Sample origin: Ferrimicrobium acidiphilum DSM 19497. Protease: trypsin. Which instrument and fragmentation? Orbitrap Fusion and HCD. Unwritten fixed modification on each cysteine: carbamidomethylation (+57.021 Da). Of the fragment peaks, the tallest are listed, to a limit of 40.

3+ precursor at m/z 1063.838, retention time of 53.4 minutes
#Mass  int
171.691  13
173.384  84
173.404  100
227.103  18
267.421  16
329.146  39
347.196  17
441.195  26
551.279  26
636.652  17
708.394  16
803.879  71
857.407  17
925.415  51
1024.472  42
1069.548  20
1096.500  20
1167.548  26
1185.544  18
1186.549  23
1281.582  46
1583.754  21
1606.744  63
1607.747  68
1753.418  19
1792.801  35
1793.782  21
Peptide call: NDVPLSDMIAELVGEPEVDAAVDCVGFEAK [highly likely, 90%]
Modified residues: only the fixed ones; Calculated mass: 3188.4893 Da; Intensity explained: 63%; Cleavages seen: 9 of 29
Peaks accounted for:
- y15++, 803.879
- y15 13C, 1607.747
- y15, 1606.744
- y8, 925.415
- y12, 1281.582
- y9, 1024.472
- b3, 329.146
- y17, 1792.801
- y5, 551.279
- b11-H2O, 1167.548
- internal-PEVD, 441.195
- b11 13C, 1186.549
- b15, 1583.754
- b11, 1185.544
- internal-EP, 227.103
- y3, 347.196